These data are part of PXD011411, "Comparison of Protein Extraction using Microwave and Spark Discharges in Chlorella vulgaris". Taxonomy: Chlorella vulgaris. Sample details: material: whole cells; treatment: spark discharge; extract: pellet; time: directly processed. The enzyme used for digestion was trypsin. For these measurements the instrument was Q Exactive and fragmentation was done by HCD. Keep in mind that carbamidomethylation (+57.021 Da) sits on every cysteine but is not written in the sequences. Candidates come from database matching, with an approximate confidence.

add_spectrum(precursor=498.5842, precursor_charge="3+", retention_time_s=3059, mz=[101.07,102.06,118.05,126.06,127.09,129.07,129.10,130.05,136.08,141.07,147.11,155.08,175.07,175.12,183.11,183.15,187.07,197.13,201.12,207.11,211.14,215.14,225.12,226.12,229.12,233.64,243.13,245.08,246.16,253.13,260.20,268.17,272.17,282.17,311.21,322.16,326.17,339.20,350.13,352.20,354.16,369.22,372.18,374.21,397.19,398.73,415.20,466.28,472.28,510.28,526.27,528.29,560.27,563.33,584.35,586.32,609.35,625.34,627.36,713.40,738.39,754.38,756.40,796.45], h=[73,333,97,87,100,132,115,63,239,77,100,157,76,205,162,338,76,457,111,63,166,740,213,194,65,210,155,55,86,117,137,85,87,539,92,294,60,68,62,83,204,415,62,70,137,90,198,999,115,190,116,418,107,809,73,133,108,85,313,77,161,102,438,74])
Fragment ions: y1 175.12, y2 272.17, y3 369.22, y4 466.28, y4++ 233.64, y5 563.33, y5++ 282.17, b2 129.07, b3 226.12, b4 339.20, y3-NH3 352.20, a2 101.07, a4 311.21, int GPL 268.17, int YAD 350.13, int PLY 374.21, int PLYAD 560.27, imm(E) 102.06, imm(Y) 136.08
Proposed peptide: AGPLYADENPPPPR [firm, 99%]
PTMs: none
Molecular formula: C67H100N18O21
Calculated mass: 1492.7310 Da
Precursor mass error: -0.2 ppm
Intensity explained: 40%
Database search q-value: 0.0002
Taxon: Chlorella vulgaris
Measured neutral mass: 1492.731 Da
Residues whose order the peaks leave open: A1-G2, Y5-N9